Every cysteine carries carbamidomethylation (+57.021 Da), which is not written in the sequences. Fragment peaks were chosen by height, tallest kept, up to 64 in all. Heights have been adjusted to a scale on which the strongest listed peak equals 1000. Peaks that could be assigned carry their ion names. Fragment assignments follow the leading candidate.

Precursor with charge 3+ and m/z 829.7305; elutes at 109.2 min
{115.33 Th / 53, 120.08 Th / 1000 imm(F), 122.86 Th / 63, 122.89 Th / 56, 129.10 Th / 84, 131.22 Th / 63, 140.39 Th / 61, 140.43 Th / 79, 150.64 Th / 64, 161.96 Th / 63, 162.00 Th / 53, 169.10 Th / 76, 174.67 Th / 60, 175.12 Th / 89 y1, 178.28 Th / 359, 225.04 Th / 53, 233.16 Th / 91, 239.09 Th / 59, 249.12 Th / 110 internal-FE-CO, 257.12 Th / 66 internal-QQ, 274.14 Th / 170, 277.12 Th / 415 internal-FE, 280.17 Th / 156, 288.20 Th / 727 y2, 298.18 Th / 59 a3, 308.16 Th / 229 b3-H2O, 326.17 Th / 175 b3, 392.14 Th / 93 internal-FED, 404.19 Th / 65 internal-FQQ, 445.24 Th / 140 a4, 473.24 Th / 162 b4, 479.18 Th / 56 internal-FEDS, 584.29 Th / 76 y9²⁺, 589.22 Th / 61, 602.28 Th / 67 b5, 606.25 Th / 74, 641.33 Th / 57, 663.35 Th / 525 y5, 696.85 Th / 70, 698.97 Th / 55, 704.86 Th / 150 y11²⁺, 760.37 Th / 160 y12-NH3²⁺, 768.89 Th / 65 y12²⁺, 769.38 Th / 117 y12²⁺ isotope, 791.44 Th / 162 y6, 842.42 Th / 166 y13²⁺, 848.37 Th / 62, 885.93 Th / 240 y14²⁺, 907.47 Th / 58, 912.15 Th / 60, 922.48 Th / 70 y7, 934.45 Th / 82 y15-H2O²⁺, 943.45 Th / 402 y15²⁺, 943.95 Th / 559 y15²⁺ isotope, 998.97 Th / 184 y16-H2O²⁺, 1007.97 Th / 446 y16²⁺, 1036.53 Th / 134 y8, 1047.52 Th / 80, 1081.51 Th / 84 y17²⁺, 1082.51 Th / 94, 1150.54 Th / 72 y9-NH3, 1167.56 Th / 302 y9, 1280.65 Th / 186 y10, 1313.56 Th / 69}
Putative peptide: [Gln->pyro-Glu]-QTLFEDSFQQIMNMKPYDLR
Match confidence: firm
Modifications: cyclisation to pyroglutamate on the N-terminus
Theoretical neutral mass: 2486.1610 Da
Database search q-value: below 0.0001
Protein: NEDD4-like E3 ubiquitin-protein ligase WWP2 (WWP2, O00308)
Position in protein: 522-541
Residues whose order the peaks leave open: Q1-L3, P16-D18

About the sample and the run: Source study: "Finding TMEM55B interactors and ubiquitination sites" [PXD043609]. Sampled organism(s): Homo sapiens. Experimental condition: strain: U2OS; material: cells; genotype: overexpression of TMEM55B-GFP; extract: GFP immunoprecipitation, gel bands. Protein cleavage by trypsin. Spectra from Orbitrap Fusion Lumos, fragmentation method HCD.